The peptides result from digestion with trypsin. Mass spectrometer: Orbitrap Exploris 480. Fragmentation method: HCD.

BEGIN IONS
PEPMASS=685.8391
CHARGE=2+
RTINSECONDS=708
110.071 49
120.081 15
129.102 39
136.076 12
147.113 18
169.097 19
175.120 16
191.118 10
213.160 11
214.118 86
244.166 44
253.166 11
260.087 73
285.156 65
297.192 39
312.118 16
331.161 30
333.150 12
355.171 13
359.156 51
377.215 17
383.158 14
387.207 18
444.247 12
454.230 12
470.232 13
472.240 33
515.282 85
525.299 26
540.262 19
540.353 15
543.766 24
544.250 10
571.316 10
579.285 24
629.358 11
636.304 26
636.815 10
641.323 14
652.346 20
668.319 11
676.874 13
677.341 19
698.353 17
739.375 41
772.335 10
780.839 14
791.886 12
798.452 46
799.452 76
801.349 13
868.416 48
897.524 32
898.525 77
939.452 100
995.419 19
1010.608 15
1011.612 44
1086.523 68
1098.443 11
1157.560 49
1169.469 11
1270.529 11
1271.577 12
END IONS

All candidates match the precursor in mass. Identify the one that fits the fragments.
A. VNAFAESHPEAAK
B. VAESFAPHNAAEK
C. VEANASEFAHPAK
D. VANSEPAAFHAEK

Candidate A.

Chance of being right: 0.99
Interpreted peaks: y(1) = 147.113, y(5) = 515.282, y(6) = 652.346, y(7) = 739.375, y(8) = 868.416, y(9) = 939.452, y(9)²⁺ = 470.232, y(10) = 1086.523, y(10)²⁺ = 543.766, y(11) = 1157.560, y(11)²⁺ = 579.285, y(12)²⁺ = 636.304, b(2) = 214.118, b(3) = 285.156, y(1)-H2O = 129.102, imm(H) = 110.071, imm(F) = 120.081
Probable co-eluting peptide: SGDVLVNGSPAKPK, charge 2, m/z 684.88; its peaks: y(2) = 244.166, b(3) = 260.087, b(4) = 359.156, b(5) = 472.240, y(5) = 540.353, y(8) = 798.452